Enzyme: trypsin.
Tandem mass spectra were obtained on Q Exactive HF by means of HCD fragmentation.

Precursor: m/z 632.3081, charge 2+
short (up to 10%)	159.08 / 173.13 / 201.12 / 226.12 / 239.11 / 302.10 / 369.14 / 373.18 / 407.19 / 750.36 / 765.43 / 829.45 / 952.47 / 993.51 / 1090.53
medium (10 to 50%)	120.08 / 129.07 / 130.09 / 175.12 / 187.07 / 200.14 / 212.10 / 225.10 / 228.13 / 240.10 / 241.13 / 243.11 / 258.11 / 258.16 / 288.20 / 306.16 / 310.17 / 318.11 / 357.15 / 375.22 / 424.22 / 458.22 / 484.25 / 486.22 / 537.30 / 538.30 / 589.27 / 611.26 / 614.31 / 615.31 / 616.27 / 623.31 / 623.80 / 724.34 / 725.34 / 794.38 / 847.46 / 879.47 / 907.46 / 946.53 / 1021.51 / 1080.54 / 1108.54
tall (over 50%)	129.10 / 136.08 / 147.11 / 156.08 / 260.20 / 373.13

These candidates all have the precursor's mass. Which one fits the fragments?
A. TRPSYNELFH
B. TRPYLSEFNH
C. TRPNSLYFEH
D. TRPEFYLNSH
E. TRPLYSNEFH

D
Matching the b and y ions to the spectrum gives 3 for A, 4 for B, 3 for C, 9 for D and 3 for E.

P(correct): 99%
Peak identities: {"y1": 156.08, "y2": 243.11, "y3": 357.15, "b2": 258.16, "b4": 484.25, "b6": 794.38, "b7": 907.46, "b8": 1021.51, "b9": 1108.54, "y2-H2O": 225.10, "y5-NH3": 616.27, "b2-NH3": 241.13, "b9-H2O": 1090.53, "a7": 879.47, "a8": 993.51, "a9": 1080.54, "p-H2O++": 623.31, "p-NH3++": 623.80, "F immonium": 120.08, "Y immonium": 136.08}